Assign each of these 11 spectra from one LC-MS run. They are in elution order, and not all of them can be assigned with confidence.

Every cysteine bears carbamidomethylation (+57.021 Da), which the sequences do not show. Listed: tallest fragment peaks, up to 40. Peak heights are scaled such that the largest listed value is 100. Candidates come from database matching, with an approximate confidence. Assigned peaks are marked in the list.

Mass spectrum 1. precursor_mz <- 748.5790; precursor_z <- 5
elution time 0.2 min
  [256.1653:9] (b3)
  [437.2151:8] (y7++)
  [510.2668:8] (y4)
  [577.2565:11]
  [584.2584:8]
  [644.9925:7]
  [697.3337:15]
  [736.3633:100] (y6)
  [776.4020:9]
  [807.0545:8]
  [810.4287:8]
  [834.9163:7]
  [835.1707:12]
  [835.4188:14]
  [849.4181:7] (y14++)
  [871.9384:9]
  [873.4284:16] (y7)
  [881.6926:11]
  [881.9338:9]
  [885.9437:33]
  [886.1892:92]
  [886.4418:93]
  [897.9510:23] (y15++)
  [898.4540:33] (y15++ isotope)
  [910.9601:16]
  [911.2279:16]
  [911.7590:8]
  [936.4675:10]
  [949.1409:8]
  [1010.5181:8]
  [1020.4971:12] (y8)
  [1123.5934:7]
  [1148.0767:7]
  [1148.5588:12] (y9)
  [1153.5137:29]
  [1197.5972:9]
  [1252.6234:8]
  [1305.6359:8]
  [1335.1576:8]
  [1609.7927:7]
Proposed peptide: VVGFGANHLIEAIELEDHPFFVGVQFHPEFTSR, fairly high, 90%
Formula: C175H252N44O48; Bonds covered: 8 of 32; Protein: CTP synthase (pyrG, Q9ZM99); Measured neutral mass: 3737.859 Da

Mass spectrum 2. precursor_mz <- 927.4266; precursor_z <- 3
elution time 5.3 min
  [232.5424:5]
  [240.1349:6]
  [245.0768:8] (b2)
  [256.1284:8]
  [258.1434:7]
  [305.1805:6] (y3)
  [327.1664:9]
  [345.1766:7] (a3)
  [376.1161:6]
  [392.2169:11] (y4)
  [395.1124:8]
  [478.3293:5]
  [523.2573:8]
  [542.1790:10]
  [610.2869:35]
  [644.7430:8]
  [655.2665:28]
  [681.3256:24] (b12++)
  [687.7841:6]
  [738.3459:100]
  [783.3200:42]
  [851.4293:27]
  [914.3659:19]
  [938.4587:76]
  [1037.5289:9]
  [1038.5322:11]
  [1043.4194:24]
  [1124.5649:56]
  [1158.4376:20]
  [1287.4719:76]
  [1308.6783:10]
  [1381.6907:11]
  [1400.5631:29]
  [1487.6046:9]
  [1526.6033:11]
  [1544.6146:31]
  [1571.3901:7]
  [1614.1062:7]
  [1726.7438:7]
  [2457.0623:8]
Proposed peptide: DEKILVCGMSDISLSDM[Oxidation]DYSLSSAK, low, 55%; or none of these, low, 45%
Measured neutral mass: 2779.258 Da

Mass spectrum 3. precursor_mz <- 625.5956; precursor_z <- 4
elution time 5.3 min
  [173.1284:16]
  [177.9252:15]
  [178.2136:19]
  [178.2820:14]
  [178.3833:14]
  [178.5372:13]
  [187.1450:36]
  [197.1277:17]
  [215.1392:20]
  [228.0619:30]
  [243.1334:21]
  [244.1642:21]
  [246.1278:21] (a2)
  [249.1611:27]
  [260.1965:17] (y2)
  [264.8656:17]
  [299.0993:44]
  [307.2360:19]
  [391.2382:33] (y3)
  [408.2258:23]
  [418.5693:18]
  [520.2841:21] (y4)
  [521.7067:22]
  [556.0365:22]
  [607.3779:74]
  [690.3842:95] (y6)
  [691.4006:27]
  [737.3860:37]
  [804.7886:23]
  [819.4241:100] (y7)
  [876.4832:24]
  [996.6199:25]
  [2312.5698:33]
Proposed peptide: CLKPLGITLLEASNGLEGLEMLK, low, 60%; or none of these, low, 40%
Measured neutral mass: 2498.353 Da

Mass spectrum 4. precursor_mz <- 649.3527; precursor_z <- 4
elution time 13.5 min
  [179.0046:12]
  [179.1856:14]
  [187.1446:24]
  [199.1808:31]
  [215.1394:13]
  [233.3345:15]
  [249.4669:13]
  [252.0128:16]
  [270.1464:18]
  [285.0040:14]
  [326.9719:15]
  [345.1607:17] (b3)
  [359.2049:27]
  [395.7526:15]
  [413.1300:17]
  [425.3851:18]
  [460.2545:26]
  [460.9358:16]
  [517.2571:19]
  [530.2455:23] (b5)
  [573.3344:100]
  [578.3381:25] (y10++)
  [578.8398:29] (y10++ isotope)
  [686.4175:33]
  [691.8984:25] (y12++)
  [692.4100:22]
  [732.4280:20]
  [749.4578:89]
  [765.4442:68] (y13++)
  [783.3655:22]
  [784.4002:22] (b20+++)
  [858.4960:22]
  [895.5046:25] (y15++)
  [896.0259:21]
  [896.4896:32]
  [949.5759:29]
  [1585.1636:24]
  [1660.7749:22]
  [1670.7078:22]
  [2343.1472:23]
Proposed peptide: MNVANFQFLFNLGLRMNLARPK, fairly high, 90%
Formula: C118H188N34O28S2; Bonds covered: 7 of 21; Measured neutral mass: 2593.382 Da

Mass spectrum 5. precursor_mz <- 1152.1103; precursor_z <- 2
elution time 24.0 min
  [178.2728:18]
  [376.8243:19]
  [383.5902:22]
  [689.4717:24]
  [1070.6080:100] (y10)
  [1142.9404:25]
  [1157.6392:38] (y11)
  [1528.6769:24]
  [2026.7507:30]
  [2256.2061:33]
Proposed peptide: FLIEGFYYLSPQIFNAPGVK, low, 60%; or none of these, low, 40%
Measured neutral mass: 2302.206 Da

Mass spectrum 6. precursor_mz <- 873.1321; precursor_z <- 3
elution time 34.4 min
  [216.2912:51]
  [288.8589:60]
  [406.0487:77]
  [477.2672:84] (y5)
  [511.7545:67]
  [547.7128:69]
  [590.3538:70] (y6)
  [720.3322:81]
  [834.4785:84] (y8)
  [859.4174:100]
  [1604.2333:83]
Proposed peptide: TGNLVSVISVDDENLNLMILTASAK, low, 60%; or none of these, low, 40%
Measured neutral mass: 2616.374 Da

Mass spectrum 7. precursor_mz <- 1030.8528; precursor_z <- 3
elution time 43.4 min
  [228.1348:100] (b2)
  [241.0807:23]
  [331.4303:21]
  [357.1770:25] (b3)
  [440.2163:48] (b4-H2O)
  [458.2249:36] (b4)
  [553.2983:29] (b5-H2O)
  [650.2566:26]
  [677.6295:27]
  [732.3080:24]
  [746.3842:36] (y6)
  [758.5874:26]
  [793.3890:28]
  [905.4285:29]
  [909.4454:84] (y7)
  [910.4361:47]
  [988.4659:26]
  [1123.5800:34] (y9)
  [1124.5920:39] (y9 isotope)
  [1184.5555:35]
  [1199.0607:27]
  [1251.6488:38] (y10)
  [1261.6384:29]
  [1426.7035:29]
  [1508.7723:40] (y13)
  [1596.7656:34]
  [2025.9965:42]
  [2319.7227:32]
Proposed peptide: NLETIGQFYSATGLSGSLQTLYYAEVHK, fairly high, 90%
Formula: C140H212N34O45; Bonds covered: 8 of 27; Measured neutral mass: 3089.537 Da

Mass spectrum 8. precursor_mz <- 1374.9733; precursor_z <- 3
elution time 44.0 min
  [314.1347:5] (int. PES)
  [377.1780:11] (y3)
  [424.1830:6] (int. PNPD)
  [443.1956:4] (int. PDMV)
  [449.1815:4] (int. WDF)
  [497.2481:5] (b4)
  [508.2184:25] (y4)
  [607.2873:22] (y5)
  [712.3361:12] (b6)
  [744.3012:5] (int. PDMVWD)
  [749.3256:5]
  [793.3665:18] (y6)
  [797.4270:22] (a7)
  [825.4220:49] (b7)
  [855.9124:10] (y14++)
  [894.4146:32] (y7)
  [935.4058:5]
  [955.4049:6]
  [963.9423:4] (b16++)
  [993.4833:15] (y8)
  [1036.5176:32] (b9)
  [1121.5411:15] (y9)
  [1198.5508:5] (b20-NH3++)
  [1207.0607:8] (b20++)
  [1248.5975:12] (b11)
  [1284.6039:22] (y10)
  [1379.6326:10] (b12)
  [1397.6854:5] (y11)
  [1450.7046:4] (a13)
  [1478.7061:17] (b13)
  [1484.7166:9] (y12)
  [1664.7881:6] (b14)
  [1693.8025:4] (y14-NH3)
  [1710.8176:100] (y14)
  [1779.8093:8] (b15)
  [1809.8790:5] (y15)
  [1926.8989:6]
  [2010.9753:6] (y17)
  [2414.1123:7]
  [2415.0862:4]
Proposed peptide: RDPQTNLPNPDMVWDFWSNVPESLYQVTWVMSDR, high, 99%
Formula: C185H268N48O56S2; Bonds covered: 23 of 33; Protein: Catalase (katA, Q9ZKX5); Measured neutral mass: 4121.898 Da

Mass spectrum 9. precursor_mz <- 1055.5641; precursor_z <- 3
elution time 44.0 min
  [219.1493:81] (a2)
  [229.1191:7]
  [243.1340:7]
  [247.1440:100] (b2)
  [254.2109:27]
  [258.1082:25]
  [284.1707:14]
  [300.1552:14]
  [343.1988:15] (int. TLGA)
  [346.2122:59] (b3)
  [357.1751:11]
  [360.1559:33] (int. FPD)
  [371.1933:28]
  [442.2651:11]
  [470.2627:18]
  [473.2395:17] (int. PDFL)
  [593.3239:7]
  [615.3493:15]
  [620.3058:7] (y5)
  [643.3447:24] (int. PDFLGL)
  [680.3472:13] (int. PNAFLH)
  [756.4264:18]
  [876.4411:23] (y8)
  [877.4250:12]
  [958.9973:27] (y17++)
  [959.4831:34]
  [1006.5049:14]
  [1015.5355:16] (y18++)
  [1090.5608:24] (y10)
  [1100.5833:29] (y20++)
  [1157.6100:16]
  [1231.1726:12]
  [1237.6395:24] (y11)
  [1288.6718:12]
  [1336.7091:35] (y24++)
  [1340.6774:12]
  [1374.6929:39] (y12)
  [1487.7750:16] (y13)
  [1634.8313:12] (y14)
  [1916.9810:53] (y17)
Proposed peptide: VFVFPDFLGLLPNAFLHFTLGAQNAYPR, fairly high, 90%
Formula: C155H222N36O36; Bonds covered: 13 of 27; Protein: Triosephosphate isomerase (tpiA, Q9ZMN8); Measured neutral mass: 3163.670 Da

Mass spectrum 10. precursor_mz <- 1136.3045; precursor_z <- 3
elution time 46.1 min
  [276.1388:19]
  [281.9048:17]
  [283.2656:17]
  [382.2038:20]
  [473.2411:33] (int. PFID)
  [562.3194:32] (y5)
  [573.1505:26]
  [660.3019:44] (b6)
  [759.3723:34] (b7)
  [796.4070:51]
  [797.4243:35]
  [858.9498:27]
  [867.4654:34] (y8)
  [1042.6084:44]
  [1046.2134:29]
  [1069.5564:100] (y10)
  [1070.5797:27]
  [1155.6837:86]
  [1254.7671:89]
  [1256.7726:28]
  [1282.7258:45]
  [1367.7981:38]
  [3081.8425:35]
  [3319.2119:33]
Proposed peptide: VESMNVVPFIDIMLVLLVIVLTTASFVQTSK, low, 60%; or none of these, low, 40%
Measured neutral mass: 3405.892 Da

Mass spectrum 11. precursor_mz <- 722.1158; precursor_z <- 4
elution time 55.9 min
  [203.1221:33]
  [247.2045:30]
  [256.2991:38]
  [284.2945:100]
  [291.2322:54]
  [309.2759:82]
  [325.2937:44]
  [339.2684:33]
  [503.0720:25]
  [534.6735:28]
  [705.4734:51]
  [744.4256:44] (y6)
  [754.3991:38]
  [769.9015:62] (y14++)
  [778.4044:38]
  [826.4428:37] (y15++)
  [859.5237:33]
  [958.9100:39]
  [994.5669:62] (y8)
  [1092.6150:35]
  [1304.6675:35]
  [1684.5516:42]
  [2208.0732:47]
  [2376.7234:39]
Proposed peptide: VM[Oxidation]TQEETGQTLIGGMGELHLEIIVDR, low, 60%; or none of these, low, 40%
Measured neutral mass: 2884.434 Da

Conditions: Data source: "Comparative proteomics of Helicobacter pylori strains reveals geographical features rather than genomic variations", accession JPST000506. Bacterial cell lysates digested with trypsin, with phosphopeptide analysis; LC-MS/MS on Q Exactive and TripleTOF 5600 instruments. Sample conditions: organism: Helicobacter pylori. Proteins were proteolysed with trypsin.